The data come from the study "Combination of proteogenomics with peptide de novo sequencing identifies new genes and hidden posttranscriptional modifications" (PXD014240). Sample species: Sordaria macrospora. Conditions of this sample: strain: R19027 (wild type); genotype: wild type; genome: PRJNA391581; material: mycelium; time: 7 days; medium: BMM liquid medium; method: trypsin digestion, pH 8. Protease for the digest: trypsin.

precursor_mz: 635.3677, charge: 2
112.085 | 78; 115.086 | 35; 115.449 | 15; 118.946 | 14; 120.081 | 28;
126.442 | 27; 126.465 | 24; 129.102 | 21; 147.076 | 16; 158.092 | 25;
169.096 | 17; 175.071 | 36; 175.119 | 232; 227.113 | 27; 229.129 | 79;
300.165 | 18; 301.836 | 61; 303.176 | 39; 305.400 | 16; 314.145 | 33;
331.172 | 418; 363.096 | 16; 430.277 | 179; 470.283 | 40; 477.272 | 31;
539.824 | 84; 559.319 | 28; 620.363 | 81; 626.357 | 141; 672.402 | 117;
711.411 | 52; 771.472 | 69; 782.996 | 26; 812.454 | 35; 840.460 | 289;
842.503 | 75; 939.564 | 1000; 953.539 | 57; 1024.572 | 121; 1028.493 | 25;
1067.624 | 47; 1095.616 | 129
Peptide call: SSRPAVLELAAR
How sure: very high, 99%
Monoisotopic mass: 1268.7201 Da
Precursor mass error: +0.6 ppm
Share of listed intensity explained: 86%
Cleavages seen: 10 of 11
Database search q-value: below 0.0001
Protein's organism: Sordaria macrospora
Order not fixed by the main ion series: none
What each peak is:
| m/z | ion |
|---|---|
| 175.12 | y1 |
| 430.28 | y4 |
| 559.32 | y5 |
| 672.40 | y6 |
| 771.47 | y7 |
| 842.50 | y8 |
| 939.56 | y9 |
| 470.28 | y9^2+ |
| 175.07 | b2 |
| 331.17 | b3 |
| 711.41 | b7 |
| 840.46 | b8 |
| 953.54 | b9 |
| 477.27 | b9^2+ |
| 1024.57 | b10 |
| 1095.62 | b11 |
| 158.09 | y1-17 |
| 229.13 | y2-17 |
| 300.17 | y3-17 |
| 539.82 | y10-17^2+ |
| 314.15 | b3-17 |
| 147.08 | a2 |
| 303.18 | a3 |
| 1067.62 | a11 |
| 626.36 | precursor-18^2+ |
| 169.10 | int. PA |